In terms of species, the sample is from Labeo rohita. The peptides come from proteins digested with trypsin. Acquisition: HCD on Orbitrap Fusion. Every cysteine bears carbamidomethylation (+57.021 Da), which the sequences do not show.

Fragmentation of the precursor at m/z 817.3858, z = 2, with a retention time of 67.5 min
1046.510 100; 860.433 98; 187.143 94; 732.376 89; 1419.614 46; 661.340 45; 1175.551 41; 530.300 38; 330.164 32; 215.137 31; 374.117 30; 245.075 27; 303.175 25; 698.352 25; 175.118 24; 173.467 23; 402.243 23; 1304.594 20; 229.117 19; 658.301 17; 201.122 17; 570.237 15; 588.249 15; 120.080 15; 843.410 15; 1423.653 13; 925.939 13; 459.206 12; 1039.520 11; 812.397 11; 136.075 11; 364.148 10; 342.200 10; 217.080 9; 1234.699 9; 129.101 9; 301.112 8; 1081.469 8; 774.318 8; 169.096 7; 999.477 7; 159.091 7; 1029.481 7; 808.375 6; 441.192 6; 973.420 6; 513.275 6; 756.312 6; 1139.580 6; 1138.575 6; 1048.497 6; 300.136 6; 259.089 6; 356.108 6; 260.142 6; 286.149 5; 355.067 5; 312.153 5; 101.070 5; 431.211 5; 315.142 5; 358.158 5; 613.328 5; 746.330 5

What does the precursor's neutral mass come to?
M = (m/z − 1.00728) × 2 = 1632.757 Da.

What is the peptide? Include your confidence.
#1 TLDEEWQAMQVQR (confidence 0.99)

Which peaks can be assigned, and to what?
[(101.070, "Imm-Q"), (159.091, "Imm-W"), (175.118, "y1"), (187.143, "a2"), (201.122, "internal LD-28"), (215.137, "b2"), (217.080, "internal DE-28"), (229.117, "internal LD"), (245.075, "internal DE"), (259.089, "internal EE"), (286.149, "y2-17"), (303.175, "y2"), (312.153, "b3-18"), (315.142, "internal WQ"), (330.164, "b3"), (356.108, "internal DEE-18"), (358.158, "internal LDE"), (374.117, "internal DEE"), (402.243, "y3"), (431.211, "a4"), (441.192, "b4-18"), (459.206, "b4"), (513.275, "y4-17"), (530.300, "y4"), (570.237, "b5-18"), (588.249, "b5"), (661.340, "y5"), (732.376, "y6"), (746.330, "a6"), (756.312, "b6-18"), (774.318, "b6"), (808.375, "precursor-18^2"), (843.410, "y7-17"), (860.433, "y7"), (973.420, "b8"), (1029.481, "y8-17"), (1046.510, "y8"), (1175.551, "y9"), (1304.594, "y10"), (1419.614, "y11")]

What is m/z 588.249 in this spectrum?
That peak, m/z 588.249, is b5: the first 5 residues (TLDEE), charge 1+.

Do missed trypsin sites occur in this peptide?
Count: 0.

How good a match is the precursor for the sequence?
Error +0.3 ppm vs. calculated m/z 817.3856.

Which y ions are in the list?
y1, y2, y3, y4, y5, y6, y7, y8, y9, y10 and y11.